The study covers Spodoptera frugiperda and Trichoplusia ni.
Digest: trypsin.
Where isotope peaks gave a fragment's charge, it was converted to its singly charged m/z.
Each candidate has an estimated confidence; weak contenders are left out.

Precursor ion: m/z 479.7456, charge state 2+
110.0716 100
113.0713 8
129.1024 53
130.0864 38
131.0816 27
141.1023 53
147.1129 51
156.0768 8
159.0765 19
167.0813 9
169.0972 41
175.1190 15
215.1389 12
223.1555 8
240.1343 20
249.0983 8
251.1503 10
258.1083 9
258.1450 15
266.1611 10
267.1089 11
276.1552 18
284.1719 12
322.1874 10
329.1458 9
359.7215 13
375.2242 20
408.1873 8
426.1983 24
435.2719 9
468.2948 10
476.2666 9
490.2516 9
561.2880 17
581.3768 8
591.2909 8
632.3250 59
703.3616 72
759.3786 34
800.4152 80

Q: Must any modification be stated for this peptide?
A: Nope.

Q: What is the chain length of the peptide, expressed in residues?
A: It contains 10 residues.

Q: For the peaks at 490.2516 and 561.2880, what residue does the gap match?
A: Observed 71.0364, residue mass 71.0371, matched to alanine (A).

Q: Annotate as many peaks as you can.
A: 147.11 y1 +K; 276.16 y2 +E; 375.22 y3 +V; 490.25 y4 +D; 561.29 y5 +A; 632.33 y6 +A; 703.36 y7 +A; 800.42 y8 +P; 159.08 b2 +AS; 129.10 y1-H2O; 130.09 y1-NH3; 258.15 y2-H2O; 131.08 a2; 141.10 internal PA-CO; 169.10 internal PA; 240.13 internal PAA; 258.11 internal AAD; 329.15 internal AAAD; 426.20 internal PAAAD

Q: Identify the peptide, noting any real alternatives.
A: ASPAAADVEK
Match confidence: 99%
Not ruled out: none

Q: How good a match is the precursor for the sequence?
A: Using the theoretical m/z of 479.7456, one obtains an error of -0.1 ppm.

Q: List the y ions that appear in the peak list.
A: y1, y2, y3, y4, y5, y6, y7 and y8.

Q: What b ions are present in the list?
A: b2.

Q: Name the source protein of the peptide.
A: Large ribosomal subunit protein P2 (LOC118274965, Q8WQJ0, Spodoptera frugiperda), residues 16 to 25.